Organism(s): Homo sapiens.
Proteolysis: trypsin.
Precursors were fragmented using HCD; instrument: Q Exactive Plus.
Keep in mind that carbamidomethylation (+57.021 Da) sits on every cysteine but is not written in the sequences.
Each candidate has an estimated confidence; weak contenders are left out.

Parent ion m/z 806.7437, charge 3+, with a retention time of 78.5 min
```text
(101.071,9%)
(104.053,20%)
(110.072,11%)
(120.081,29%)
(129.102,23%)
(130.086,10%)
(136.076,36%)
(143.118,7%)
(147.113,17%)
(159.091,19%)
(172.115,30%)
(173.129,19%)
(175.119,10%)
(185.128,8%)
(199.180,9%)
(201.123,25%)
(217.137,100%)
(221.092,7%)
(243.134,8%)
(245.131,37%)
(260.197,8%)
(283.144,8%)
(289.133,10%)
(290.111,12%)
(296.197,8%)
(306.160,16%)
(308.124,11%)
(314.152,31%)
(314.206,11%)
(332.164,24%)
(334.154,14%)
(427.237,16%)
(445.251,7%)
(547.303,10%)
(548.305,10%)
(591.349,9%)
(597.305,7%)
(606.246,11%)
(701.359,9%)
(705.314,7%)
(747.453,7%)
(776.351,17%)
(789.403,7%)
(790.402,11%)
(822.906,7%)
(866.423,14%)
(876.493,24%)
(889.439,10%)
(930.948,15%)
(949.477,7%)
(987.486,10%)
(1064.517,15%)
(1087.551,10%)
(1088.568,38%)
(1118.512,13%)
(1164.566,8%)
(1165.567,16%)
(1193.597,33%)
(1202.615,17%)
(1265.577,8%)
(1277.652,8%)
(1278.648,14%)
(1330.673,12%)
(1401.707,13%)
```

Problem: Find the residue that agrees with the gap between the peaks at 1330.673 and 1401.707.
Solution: Gap: 71.034 | Match: alanine (A) | Residue mass: 71.037

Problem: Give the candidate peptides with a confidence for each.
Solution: MISLIESGWAQNPDERPSFLK
Probability correct: 0.99
Lower-ranked matches: none close

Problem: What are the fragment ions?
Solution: 101.071 = immonium Q, 104.053 = immonium M, 120.081 = immonium F, 129.102 = y1-H2O, 130.086 = y1-NH3, 147.113 = y1, 159.091 = immonium W, 173.129 = int. IS-CO, 201.123 = int. IS, 217.137 = a2, 243.134 = int. IE, 245.131 = b2, 260.197 = y2, 296.197 = int. ISL-H2O, 314.152 = b3-H2O, 314.206 = int. ISL, 332.164 = b3, 427.237 = b4-H2O, 445.251 = b4, 591.349 = y5, 701.359 = y12++, 747.453 = y6, 822.906 = y14++, 866.423 = y15++, 876.493 = y7, 930.948 = y16++, 987.486 = y17++, 1087.551 = y19++, 1088.568 = y9, 1202.615 = y10, 1330.673 = y11, 1401.707 = y12

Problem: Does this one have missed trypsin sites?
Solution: No missed sites.

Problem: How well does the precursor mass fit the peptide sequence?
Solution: The theoretical m/z is 806.7423, which gives an error of +1.8 ppm.

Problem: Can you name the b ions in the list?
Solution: b2, b3 and b4.